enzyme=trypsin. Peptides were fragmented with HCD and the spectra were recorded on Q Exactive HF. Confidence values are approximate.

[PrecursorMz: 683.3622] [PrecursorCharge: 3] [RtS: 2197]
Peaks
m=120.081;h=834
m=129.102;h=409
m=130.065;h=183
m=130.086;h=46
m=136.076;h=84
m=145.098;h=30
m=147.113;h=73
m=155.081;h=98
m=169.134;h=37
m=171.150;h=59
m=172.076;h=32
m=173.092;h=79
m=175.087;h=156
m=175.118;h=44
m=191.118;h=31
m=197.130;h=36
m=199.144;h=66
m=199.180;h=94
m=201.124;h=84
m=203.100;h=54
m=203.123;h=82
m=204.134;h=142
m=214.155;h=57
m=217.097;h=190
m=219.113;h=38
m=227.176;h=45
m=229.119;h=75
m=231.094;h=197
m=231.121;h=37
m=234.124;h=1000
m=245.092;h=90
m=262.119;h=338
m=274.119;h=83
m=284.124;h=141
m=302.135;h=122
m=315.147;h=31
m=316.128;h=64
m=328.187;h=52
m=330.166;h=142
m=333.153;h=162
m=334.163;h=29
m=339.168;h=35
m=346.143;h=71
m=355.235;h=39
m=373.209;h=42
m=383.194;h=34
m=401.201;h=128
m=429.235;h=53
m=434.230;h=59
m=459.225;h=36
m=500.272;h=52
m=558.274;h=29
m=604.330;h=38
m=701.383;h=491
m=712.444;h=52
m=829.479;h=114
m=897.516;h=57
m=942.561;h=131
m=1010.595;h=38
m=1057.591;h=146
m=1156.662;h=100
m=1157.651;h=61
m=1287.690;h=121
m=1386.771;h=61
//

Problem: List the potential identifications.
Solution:
1. NFATEVVMVDIKPGLTEGK (0.99)

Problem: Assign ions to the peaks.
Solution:
- a2, 234.124
- imm(F), 120.081
- y7, 701.383
- y1-H2O, 129.102
- b2, 262.119
- b3, 333.153
- y10, 1057.591
- y2, 204.134
- internal-TEV, 330.166
- internal-ATE-H2O, 284.124
- y9, 942.561
- internal-ATEV, 401.201
- internal-ATE, 302.135
- y12, 1287.690
- y8, 829.479
- y11, 1156.662
- internal-PG, 155.081
- b2-NH3, 245.092
- internal-EV-CO, 201.124
- internal-AT, 173.092
- internal-EV, 229.119
- y1, 147.113
- internal-MVD, 346.143
- internal-VV, 199.144
- b3-NH3, 316.128
- y13, 1386.771
- y4, 434.230
- internal-VV-CO, 171.150
- internal-TEVV, 429.235
- internal-EVV, 328.187
- y1-NH3, 130.086
- y6, 604.330
- internal-FA, 219.113
- internal-EVVM, 459.225
- b3-H2O, 315.147
- internal-FA-CO, 191.118
- internal-AT-CO, 145.098

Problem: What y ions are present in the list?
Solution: y1, y2, y4, y6, y7, y8, y9, y10, y11, y12 and y13.

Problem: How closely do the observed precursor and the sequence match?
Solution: From the calculated m/z, 683.3626, an error of -0.6 ppm follows.

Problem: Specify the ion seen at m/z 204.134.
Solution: It is y2 at m/z 204.134: the last 2 residues (GK), charge 1+.